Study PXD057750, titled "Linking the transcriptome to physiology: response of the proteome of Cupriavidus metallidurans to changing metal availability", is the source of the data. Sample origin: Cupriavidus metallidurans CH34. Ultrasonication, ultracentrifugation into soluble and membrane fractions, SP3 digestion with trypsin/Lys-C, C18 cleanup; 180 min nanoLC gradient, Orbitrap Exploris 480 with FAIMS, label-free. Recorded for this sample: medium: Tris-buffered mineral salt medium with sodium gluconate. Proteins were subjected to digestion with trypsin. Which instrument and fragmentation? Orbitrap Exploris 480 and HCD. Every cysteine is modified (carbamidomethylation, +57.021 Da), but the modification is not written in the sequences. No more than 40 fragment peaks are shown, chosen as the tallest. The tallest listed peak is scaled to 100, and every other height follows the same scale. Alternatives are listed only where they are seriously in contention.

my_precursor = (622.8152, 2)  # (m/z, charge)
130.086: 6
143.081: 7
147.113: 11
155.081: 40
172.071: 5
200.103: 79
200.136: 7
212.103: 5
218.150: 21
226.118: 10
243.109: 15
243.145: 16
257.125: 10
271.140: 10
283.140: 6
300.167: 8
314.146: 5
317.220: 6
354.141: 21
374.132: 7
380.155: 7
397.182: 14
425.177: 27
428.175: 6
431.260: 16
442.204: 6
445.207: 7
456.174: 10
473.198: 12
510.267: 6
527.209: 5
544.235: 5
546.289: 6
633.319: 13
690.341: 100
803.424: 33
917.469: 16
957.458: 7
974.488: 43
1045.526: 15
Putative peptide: AGAAGNIGSDNVAK (confidence 0.99)
Mods: none; Precursor error: +0.1 ppm; Explained intensity: 74%; Cleavages seen: 11 of 13; Protein: Extra-cytoplasmatic solute receptor (bug, Q1LFC4); Species: Cupriavidus metallidurans; Measured neutral mass: 1243.616 Da; Order not fixed by the main ion series: A1-A3
Ion assignments:
130.086: y1-NH3
143.081: internal-AA
147.113: y1
172.071: internal-GN
200.103: b3
218.150: y2
243.109: internal-AGN
243.145: a4
257.125: internal-GAAG
271.140: b4
314.146: internal-AAGN
317.220: y3
374.132: internal-GSDN
425.177: b6-NH3
431.260: y4
442.204: b6
546.289: y5
633.319: y6
690.341: y7
803.424: y8
917.469: y9
957.458: y10-NH3
974.488: y10
1045.526: y11